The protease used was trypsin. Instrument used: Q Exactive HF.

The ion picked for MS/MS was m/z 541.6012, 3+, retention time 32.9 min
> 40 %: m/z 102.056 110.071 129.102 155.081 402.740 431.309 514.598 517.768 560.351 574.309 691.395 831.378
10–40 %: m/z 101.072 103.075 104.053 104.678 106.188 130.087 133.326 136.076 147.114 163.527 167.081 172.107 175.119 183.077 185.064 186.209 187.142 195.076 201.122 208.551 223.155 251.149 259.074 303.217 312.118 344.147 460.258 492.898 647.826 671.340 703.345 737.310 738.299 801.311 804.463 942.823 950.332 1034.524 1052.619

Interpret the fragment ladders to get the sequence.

The precursor's neutral mass is 1621.782 Da, given m/z 541.6012 and charge 3+.

Take water plus a proton (19.018) as the start and read the y series from the C-terminus:
y1 147.114: +128.096 = K
y2 303.217: +156.103 = R
y3 431.309: +128.092 = K
y4 560.351: +129.042 = E
y5 691.395: +131.044 = M
y6 804.463: +113.068 = L/I
y8 1034.524: +230.061 = a gap consistent with D + D
Between the last y ion and the whole peptide (MH+): 588.27 = residues not identified by this step

From these steps alone: {588.27}{230.061}LMEKRK. L stands for leucine or isoleucine, which have the same mass.

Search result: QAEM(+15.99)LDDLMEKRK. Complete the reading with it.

QAEM(+15.99)L accounts for the 588.27 gap (calc. 588.258).
DD accounts for the 230.061 gap (calc. 230.054).
The whole peptide comes to 1621.780 Da, against 1621.782 measured.

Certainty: 0.99
Annotated peaks: y1 (147.114), y2 (303.217), y3 (431.309), y4 (560.351), y5 (691.395), y6 (804.463), y6^2 (402.740), y7^2 (460.258), y8 (1034.524), y8^2 (517.768), y9^2 (574.309), y10^2 (647.826), y1-H2O (129.102), y1-NH3 (130.087), y11-H2O^2 (703.345), b2-NH3 (183.077), b3-NH3 (312.118), b7-H2O (801.311), a1 (101.072), a2 (172.107), int(LDD) (344.147), imm. E (102.056), imm. M (104.053)